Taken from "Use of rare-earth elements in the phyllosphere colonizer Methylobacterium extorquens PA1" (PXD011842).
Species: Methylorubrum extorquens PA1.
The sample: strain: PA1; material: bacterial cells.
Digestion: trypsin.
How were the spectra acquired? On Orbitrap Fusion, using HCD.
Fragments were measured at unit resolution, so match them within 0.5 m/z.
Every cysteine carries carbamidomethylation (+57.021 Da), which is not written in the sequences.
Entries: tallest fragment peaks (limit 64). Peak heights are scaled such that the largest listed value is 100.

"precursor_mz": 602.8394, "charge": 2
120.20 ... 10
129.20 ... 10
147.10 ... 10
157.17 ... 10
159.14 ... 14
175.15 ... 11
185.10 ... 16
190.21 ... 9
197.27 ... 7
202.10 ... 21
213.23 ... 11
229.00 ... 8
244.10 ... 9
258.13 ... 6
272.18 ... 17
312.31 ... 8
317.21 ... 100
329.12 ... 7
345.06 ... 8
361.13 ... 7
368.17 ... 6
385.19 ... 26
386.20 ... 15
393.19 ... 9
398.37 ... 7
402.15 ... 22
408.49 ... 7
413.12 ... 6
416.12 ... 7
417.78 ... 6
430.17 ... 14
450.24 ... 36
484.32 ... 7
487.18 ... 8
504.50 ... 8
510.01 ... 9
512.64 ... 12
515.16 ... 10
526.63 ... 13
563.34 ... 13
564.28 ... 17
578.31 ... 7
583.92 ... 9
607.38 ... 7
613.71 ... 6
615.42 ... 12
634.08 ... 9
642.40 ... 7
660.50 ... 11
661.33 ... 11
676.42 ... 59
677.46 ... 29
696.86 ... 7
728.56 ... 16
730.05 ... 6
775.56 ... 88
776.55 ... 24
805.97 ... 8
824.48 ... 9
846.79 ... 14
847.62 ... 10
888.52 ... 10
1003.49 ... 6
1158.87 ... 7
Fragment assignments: [(120.20, "imm. F"), (157.17, "y1-H2O"), (175.15, "y1"), (185.10, "b2-NH3"), (202.10, "b2"), (317.21, "b3"), (393.19, "y3"), (402.15, "a4"), (413.12, "b4-NH3"), (430.17, "b4"), (450.24, "y4"), (563.34, "y5"), (642.40, "b6"), (676.42, "y6"), (677.46, "y6 iso1"), (775.56, "y7"), (776.55, "y7 iso1"), (888.52, "y8"), (1003.49, "y9")]
Candidate peptides: {"SNDIVLIGFAR": 0.99}
Modified residues: none
Calculated monoisotopic mass: 1203.6612 Da
Mass error: +2.6 ppm
Bond coverage: 8 of 10
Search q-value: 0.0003
Order not shown by the fragments: S1-N2, F9-A10